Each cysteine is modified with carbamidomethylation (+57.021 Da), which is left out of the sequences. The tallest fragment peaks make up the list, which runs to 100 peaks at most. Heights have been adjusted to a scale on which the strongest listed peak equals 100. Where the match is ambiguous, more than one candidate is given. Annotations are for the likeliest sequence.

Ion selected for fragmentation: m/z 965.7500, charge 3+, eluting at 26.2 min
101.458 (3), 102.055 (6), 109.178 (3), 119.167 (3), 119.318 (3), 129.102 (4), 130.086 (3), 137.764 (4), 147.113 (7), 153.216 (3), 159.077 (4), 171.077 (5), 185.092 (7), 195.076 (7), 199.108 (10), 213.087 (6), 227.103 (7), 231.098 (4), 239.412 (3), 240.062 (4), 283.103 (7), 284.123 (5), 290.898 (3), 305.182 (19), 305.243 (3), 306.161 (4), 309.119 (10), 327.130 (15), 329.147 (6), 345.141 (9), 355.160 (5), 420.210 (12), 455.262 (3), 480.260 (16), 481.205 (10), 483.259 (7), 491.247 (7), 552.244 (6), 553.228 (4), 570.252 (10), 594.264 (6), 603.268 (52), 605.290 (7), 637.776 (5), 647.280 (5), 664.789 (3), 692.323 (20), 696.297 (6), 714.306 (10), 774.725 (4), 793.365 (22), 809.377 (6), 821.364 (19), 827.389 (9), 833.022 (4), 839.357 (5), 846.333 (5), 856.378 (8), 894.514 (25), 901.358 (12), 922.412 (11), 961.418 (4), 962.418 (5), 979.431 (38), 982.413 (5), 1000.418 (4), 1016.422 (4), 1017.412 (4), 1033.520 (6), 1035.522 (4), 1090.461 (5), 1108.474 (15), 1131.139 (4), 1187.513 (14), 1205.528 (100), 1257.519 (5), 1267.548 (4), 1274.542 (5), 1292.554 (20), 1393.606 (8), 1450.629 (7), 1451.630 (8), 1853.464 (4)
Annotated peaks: 102.055 -> a1+, 129.102 -> y1-H2O+, 130.086 -> y1-NH3+, 147.113 -> y1+, 159.077 -> internal AS, 185.092 -> internal SP, 199.108 -> internal PE-CO, 213.087 -> b2-H2O+, 227.103 -> internal PE, 231.098 -> b2+, 284.123 -> internal PEG, 305.182 -> y3+, 327.130 -> b3-H2O+, 345.141 -> b3+, 420.210 -> y4+, 481.205 -> b5-H2O+, 483.259 -> internal PGASGI, 491.247 -> y5+, 552.244 -> b6-H2O+, 553.228 -> b6-NH3+, 570.252 -> b6+, 594.264 -> y12-H2O++, 603.268 -> y12++, 605.290 -> y6+, 637.776 -> y13-H2O++, 692.323 -> y7+, 696.297 -> b8-H2O+, 714.306 -> b8+, 809.377 -> b9-H2O+, 821.364 -> y8+, 827.389 -> b9+, 839.357 -> y18-H2O++, 922.412 -> y9+, 961.418 -> y10-H2O+, 962.418 -> y10-H2O+ iso1, 979.431 -> y10+, 1090.461 -> y11-H2O+, 1108.474 -> y11+, 1187.513 -> y12-H2O+, 1205.528 -> y12+, 1267.548 -> y28-NH3++, 1274.542 -> y13-H2O+, 1292.554 -> y13+, 1393.606 -> y14+, 1450.629 -> y15+, 1451.630 -> y15+ iso1
Proposed peptides:
- ETNPGASGIGNSDGSTGTSPEGTESNADGTK | high
Modifications: none
Molecular formula: C112H179N35O55
Calculated monoisotopic mass: 2894.2286 Da
Precursor error: -0.1 ppm
Matched intensity: 71%
Backbone bonds with an ion: 19 of 30
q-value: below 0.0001
Stretches of unproven order: E1-T2, P4-A6, S7-G8, G10-T16, G29-T30

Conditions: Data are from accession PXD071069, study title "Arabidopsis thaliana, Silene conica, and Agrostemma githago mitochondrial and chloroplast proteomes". Experimental condition: organism: Arabidopsis thaliana; strain: Col-0; material: purified chloroplasts from rosette leaves; time: about 9 weeks after sowing; medium: potting mix, short day (10 h light); extract: PreOmics iST lysis, S-trap tryptic digest. The digesting enzyme was trypsin. Which instrument and fragmentation? Q Exactive HF and HCD.